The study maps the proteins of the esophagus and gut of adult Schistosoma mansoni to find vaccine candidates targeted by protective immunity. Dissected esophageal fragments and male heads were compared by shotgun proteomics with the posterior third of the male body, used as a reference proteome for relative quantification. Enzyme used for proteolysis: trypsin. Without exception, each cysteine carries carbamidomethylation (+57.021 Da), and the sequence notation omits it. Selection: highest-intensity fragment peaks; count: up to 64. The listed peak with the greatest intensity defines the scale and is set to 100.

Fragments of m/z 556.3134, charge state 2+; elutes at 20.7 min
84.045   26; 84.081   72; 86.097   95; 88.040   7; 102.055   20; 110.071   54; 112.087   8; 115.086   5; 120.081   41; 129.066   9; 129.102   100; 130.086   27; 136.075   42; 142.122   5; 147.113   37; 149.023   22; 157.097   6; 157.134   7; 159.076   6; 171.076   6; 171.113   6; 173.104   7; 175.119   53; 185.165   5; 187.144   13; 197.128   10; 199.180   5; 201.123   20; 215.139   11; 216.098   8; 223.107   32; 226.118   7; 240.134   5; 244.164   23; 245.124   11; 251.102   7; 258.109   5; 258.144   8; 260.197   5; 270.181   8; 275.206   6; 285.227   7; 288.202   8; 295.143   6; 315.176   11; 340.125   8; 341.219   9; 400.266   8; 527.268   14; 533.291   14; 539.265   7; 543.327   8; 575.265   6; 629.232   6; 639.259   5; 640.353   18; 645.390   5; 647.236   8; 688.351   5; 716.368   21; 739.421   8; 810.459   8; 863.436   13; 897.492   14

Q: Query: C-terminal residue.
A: The residue is arginine (R).

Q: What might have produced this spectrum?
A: LTSAVITHNR
Confidence: 0.99

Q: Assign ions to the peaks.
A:
imm. L/I 86.097
imm. H 110.071
imm. R-NH3 112.087
y1 175.119
a2 187.144
b2-H2O 197.128
b2 215.139
int SAV-H2O 240.134
int SAV 258.144
y4 527.268
y5 640.353
y6 739.421
y7 810.459
y8 897.492

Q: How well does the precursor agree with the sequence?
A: Calc. m/z 556.3146, error -2.1 ppm.

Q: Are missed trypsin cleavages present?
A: It has none.

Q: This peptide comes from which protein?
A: Exocyst complex component sec6, 3 (A0A5K4FD83), residues 203 to 212.